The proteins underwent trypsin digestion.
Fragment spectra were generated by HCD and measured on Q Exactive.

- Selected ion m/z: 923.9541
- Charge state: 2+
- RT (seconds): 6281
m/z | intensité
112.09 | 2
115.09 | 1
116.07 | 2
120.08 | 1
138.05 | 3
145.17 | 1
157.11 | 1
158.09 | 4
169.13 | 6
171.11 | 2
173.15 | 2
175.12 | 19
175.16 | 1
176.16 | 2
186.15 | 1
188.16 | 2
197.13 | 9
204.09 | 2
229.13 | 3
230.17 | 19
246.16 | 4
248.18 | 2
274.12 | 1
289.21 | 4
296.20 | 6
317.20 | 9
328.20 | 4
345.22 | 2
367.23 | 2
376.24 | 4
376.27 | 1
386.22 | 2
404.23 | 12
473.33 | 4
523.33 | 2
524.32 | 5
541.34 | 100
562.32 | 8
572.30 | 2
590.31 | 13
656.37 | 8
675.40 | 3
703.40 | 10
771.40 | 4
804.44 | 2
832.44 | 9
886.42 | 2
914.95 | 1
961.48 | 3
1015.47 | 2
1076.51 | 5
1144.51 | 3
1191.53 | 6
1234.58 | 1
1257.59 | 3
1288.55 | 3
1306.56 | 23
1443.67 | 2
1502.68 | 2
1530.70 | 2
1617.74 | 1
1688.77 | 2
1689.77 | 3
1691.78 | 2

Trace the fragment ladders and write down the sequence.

The precursor, m/z 923.9541 with charge state 2+, has neutral mass 1845.894 Da.

The y ladder begins at 19.018 (water plus a proton) and is read from the C-terminus:
y1 175.12: +156.10 = R
y2 246.16: +71.04 = A
y3 345.22: +99.06 = V
y5 541.34: +196.12 = a gap, perhaps P + V
y6 656.37: +115.03 = D
y7 771.40: +115.03 = D
y8 886.42: +115.02 = D
y9 1015.47: +129.05 = E
y10 1144.51: +129.04 = E
y11 1257.59: +113.08 = L/I
y12 1443.67: +186.08 = W
y13 1530.70: +87.03 = S
Delta (MH+ - last y): 316.20 = S with the terminal +229.16

b ladder, read from the N-terminal end, beginning with a proton (1.007):
b1 317.20: +316.19 = S with the terminal +229.16
b2 404.23: +87.03 = S
b3 590.31: +186.08 = W
b4 703.40: +113.09 = L/I
b5 832.44: +129.04 = E
b6 961.48: +129.04 = E
b7 1076.51: +115.03 = D
b8 1191.53: +115.02 = D
b9 1306.56: +115.03 = D
b11 1502.68: +196.12 = a gap, perhaps P + V
End of the b ladder to MH+ - H2O: 326.21 = a gap, not read here

That gives [TMT6plex]-SSWLEEDDD{196.12}VAR; these steps do not settle the rest. L stands for leucine or isoleucine, which have the same mass.

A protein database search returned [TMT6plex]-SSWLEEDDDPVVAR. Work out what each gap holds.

- PV: calculated 196.121, observed 196.12
Calculated mass 1845.895 Da; observed 1845.894 Da.

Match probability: 99%
Assigned peaks:
541.34	y5
1306.56	b9
230.17	tag ion
175.12	y1
590.31	b3
404.23	b2
703.40	b4
317.20	b1
197.13	int(PV)
832.44	b5
562.32	a3
656.37	y6
1191.53	b8
169.13	int(PV-CO)
296.20	int(PVV)
1076.51	b7
524.32	y5-NH3
771.40	y7
328.20	y3-NH3
289.21	a1
246.16	y2
376.24	a2
158.09	y1-NH3
961.48	b6
229.13	y2-NH3
1288.55	b9-H2O
675.40	a4
1144.51	y10
1257.59	y11
367.23	int(PVVA)
1015.47	y9
386.22	b2-H2O
345.22	y3
572.30	b3-H2O
886.42	y8
1530.70	y13
804.44	a5
171.11	int(VA)
112.09	imm R-NH3
1502.68	b11
1443.67	y12
274.12	int(SW)
914.95	prec-H2O++
157.11	y1-H2O